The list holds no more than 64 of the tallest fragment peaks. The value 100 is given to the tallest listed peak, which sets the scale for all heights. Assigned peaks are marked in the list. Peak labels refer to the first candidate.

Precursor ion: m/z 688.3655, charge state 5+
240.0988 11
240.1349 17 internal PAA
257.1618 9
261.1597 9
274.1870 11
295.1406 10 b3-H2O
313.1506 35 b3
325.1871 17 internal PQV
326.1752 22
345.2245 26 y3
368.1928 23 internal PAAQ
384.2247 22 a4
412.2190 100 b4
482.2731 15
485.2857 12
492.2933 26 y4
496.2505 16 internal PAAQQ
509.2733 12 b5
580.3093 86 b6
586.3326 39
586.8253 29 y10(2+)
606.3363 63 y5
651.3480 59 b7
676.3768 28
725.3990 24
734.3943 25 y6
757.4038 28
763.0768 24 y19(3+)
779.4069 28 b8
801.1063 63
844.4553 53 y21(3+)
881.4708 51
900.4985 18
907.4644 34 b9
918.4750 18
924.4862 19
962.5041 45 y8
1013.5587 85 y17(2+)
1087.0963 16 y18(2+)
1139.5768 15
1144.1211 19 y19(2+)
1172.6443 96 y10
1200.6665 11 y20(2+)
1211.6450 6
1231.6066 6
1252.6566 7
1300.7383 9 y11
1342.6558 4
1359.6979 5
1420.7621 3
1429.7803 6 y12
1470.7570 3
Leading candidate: SPQVPAAQQMLNFPEKNKEKPIDLQNFGLR
Probability: 98%
Modified residues: none
Elemental formula: C153H245N43O45S
Calculated monoisotopic mass: 3436.7925 Da
Precursor error: -0.4 ppm
Matched intensity: 70%
Cleavages seen: 19 of 29
Taxon: Mus musculus
Precursor neutral mass: 3436.791 Da
Order not shown by the fragments: S1-Q3, P14-K18, P21-I22, D23-L24, G28-R30

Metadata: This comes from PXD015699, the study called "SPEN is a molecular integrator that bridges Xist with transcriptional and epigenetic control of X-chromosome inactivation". Organism: Mus musculus. Sample details: material: nuclear extract; extract: GFP-trap immunoprecipitate. Cleaved with trypsin. Acquisition details: instrument Q Exactive HF-X, fragmentation HCD.